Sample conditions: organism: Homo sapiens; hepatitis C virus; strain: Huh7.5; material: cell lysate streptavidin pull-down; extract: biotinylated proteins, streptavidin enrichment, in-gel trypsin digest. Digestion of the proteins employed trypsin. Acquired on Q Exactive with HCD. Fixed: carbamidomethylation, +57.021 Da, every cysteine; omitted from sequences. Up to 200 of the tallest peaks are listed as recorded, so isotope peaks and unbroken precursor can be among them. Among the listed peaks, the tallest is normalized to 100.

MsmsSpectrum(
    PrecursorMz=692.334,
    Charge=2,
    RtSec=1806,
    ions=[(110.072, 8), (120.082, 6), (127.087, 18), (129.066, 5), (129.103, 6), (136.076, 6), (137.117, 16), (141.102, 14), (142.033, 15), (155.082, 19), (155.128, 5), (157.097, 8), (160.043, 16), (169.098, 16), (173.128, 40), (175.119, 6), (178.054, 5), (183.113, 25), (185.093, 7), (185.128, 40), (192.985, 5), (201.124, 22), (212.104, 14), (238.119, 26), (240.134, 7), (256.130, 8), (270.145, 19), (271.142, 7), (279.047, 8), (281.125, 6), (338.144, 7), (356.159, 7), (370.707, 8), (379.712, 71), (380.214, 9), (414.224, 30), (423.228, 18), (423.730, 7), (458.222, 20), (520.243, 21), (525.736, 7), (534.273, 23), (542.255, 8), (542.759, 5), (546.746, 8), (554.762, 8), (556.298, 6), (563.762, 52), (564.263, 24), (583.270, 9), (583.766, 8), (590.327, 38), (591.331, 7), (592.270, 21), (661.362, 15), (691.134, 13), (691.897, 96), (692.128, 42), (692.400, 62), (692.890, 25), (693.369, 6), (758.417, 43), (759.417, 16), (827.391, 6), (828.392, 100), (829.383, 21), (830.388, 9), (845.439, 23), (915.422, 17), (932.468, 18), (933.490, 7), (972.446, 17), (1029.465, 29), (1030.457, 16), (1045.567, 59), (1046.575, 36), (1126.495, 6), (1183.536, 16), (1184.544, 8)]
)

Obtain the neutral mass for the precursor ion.
That works out to 1382.653 Da: (m/z − 1.00728) × 2.

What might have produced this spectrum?
- VTGPGGSPCLGSER(+10) - very high, 99%

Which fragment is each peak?
173.128 (a2) | 183.113 (b2-H2O) | 185.128 (y1) | 201.124 (b2) | 212.104 (int. GPG) | 238.119 (int. TGP-H2O) | 240.134 (b3-H2O) | 256.130 (int. TGP) | 458.222 (y4) | 554.762 (y11-H2O++) | 563.762 (y11++) | 564.263 (y11++ 13C) | 583.270 (y12-H2O++) | 592.270 (y12++) | 828.392 (y7) | 915.422 (y8) | 972.446 (y9) | 1029.465 (y10) | 1183.536 (y12) | 1184.544 (y12 13C)

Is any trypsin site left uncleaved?
Zero.

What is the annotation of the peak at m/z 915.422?
Ion y8 is the peak at m/z 915.422: the last 8 residues (SPCLGSER), charge 1+.

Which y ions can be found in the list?
y1, y4, y7, y8, y9, y10, y11 and y12.

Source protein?
Protein lin-28 homolog B (LIN28B, Q6ZN17, Homo sapiens), residues 99 to 112.